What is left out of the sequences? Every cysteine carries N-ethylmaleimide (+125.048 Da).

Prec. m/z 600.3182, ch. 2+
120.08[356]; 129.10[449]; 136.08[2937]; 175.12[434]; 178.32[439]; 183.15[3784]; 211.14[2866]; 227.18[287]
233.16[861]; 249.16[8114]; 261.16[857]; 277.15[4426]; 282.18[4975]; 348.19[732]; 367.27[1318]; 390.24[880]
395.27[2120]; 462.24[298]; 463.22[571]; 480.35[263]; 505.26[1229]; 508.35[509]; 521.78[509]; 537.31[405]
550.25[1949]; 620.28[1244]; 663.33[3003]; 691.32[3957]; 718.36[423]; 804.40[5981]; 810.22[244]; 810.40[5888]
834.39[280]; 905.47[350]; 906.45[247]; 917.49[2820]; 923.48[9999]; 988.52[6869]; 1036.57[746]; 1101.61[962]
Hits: {"YIIFLSDSNK": "99%"}
Modified residues: none | Molecular formula: C56H86N12O17 | Calculated mass: 1198.6234 Da | Precursor error: -1.3 ppm | Intensity explained: 50% | Bonds covered: 8 of 9 | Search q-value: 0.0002
What each peak is: immonium F 120.08 | y1-H2O 129.10 | immonium Y 136.08 | internal-II 227.18 | a2 249.16 | y2 261.16 | b2 277.15 | y3 348.19 | b3 390.24 | y8²⁺ 462.24 | y4 463.22 | b4 537.31 | y5 550.25 | y6 663.33 | y7 810.40 | y8-H2O 905.47 | y8-NH3 906.45 | y8 923.48 | y9 1036.57

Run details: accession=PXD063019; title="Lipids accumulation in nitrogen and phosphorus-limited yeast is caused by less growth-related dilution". Organisms in this study: Yarrowia lipolytica and Rhodotorula toruloides. Experimental condition: strain: IFO0880; material: cells; method: label-free data-dependent acquisition, Orbitrap Fusion Lumos. The digesting enzyme was trypsin. Dissociation method: HCD.